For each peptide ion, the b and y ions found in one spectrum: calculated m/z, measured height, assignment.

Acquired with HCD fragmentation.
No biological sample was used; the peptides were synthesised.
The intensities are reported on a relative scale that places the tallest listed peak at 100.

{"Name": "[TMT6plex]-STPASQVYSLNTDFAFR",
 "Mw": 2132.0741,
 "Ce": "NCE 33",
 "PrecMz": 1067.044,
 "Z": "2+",
 "MZ": [175.119, 317.202, 322.187, 393.224, 418.250, 515.303, 540.293, 586.340, 655.320, 673.372, 756.367, 801.430, 858.423, 870.410, 900.499, 908.947, 983.495, 1063.562, 1070.526, 1150.594, 1233.590, 1263.678, 1332.658, 1377.721, 1460.717, 1547.749, 1593.796, 1618.786, 1715.839, 1816.886],
 "abundance": [22, 44, 6, 7, 92, 2, 100, 20, 6, 14, 5, 30, 6, 12, 26, 3, 9, 20, 18, 9, 20, 4, 13, 2, 6, 6, 13, 2, 19, 3],
 "annotation": ["y1", "b1", "y2", "y3", "b2", "b3", "y4", "b4", "y5", "b5", "y6", "b6", "y15++", "y7", "b7", "y16++", "y8", "b8", "y9", "b9", "y10", "b10", "y11", "b11", "y12", "y13", "b13", "y14", "y15", "y16"]}

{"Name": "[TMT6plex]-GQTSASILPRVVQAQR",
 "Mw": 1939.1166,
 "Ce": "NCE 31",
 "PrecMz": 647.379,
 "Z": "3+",
 "MZ": [175.119, 287.192, 303.178, 374.215, 415.250, 477.286, 502.273, 516.298, 533.828, 590.370, 601.342, 603.330, 620.864, 669.404, 670.398, 674.367, 700.410, 712.920, 719.933, 761.399, 763.444, 783.962, 819.480, 827.473, 874.483, 883.510, 987.567],
 "abundance": [77, 6, 3, 3, 6, 13, 3, 6, 6, 6, 13, 10, 32, 6, 6, 13, 19, 13, 16, 45, 19, 35, 32, 13, 48, 100, 26],
 "annotation": ["y1", "b1", "y2", "y3", "b2", "y8++", "y4", "b3", "y9++", "y10++", "y5", "b4", "b10++", "y12++", "b11++", "b5", "y6", "y13++", "b12++", "b6", "y14++", "b13++", "b14++", "y15++", "b7", "b15++", "b8"]}

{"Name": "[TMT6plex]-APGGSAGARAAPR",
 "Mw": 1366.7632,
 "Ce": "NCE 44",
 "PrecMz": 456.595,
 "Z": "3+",
 "MZ": [172.108, 175.119, 272.172, 301.207, 343.209, 349.706, 385.225, 398.260, 414.246, 455.282, 457.252, 477.770, 485.762, 512.303, 513.288, 534.289, 548.807, 599.335, 670.372, 698.406, 727.394, 798.431, 913.496, 970.518, 1067.570],
 "abundance": [4, 100, 30, 77, 14, 2, 6, 3, 39, 19, 9, 14, 13, 36, 13, 62, 5, 30, 5, 4, 13, 5, 4, 5, 3],
 "annotation": ["y3++", "y1", "y2", "b1", "y3", "y7++", "y8++", "b2", "y4", "b3", "y10++", "b9++", "y11++", "b4", "b10++", "y12++", "b11++", "b5", "b6", "y7", "b7", "b8", "y10", "y11", "y12"]}

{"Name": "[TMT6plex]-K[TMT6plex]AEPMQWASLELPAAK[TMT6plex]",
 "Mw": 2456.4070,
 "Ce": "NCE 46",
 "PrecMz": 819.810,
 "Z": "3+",
 "MZ": [294.218, 308.205, 329.736, 376.276, 394.258, 442.784, 447.313, 508.304, 518.350, 572.333, 587.428, 615.403, 658.465, 665.373, 700.892, 728.487, 744.408, 787.508, 857.529, 884.561, 970.613, 1015.601, 1057.646, 1128.683, 1143.660, 1329.739, 1400.776],
 "abundance": [7, 5, 11, 47, 70, 52, 51, 54, 35, 100, 36, 98, 18, 19, 13, 10, 4, 44, 4, 7, 2, 16, 2, 1, 17, 1, 1],
 "annotation": ["b1++", "y4++", "b2++", "y1", "b3++", "b4++", "y2", "b5++", "y3", "b6++", "b1", "y4", "b2", "b7++", "b8++", "y5", "b9++", "b3", "y6", "b4", "y7", "b5", "y8", "y9", "b6", "b7", "b8"]}

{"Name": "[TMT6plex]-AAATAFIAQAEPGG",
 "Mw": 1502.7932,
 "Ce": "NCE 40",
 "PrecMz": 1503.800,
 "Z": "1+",
 "MZ": [133.061, 230.114, 301.207, 372.244, 443.282, 544.329, 615.366, 762.435, 875.519, 946.556, 1074.615],
 "abundance": [3, 7, 50, 60, 63, 95, 100, 61, 16, 8, 3],
 "annotation": ["y2", "y3", "b1", "b2", "b3", "b4", "b5", "b6", "b7", "b8", "b9"]}

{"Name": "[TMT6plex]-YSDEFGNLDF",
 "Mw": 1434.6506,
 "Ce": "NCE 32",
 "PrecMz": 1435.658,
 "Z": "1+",
 "MZ": [393.234, 480.266, 595.292, 724.335, 871.404, 928.425, 1042.468, 1043.432, 1155.552, 1270.579],
 "abundance": [24, 14, 100, 71, 37, 30, 73, 8, 21, 56],
 "annotation": ["b1", "b2", "b3", "b4", "b5", "b6", "b7", "y9", "b8", "b9"]}

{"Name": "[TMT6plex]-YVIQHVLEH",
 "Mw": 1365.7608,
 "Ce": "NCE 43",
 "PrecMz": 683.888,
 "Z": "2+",
 "MZ": [156.077, 285.119, 393.234, 398.203, 435.755, 485.290, 492.302, 605.386, 733.445, 870.503, 969.572],
 "abundance": [58, 5, 31, 4, 8, 2, 57, 60, 100, 12, 2],
 "annotation": ["y1", "y2", "b1", "y3", "b5++", "b6++", "b2", "b3", "b4", "b5", "b6"]}

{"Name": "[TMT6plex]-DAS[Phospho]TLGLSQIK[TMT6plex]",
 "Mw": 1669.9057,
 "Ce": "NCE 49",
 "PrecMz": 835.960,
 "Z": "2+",
 "MZ": [345.197, 376.276, 416.234, 489.360, 617.418, 704.450],
 "abundance": [100, 38, 26, 12, 2, 4],
 "annotation": ["b1", "y1", "b2", "y2", "y3", "y4"]}

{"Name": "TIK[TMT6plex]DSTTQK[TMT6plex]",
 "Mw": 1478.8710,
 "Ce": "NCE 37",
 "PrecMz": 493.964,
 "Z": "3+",
 "MZ": [215.139, 286.702, 376.276, 504.334, 572.397, 605.382, 633.377, 687.424, 706.430, 774.456, 793.462],
 "abundance": [17, 6, 100, 85, 14, 79, 51, 30, 30, 20, 12],
 "annotation": ["b2", "b3++", "y1", "y2", "b3", "y3", "y7++", "b4", "y4", "b5", "y5"]}

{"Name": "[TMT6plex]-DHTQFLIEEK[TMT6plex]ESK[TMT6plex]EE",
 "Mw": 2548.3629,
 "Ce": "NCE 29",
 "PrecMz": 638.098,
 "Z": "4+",
 "MZ": [148.060, 241.632, 292.156, 345.197, 356.185, 429.719, 482.256, 486.261, 489.264, 526.959, 542.803, 567.319, 583.304, 604.350, 607.324, 610.333, 634.361, 668.872, 671.846, 711.362, 721.393, 733.393, 758.430, 789.935, 846.477, 850.436, 858.431, 920.011, 971.515, 984.041],
 "abundance": [1, 6, 10, 9, 72, 77, 22, 31, 1, 3, 5, 4, 12, 19, 4, 2, 11, 31, 1, 11, 8, 83, 1, 100, 48, 6, 8, 38, 5, 5],
 "annotation": ["y1", "b2++", "b3++", "b1", "b4++", "b5++", "b2", "b6++", "y8+++", "y9+++", "b7++", "b10+++", "b3", "y6++", "b8++", "b11+++", "y3", "y7++", "b9++", "b4", "y4", "y8++", "b13+++", "y9++", "y10++", "y5", "b5", "y11++", "b6", "y12++"]}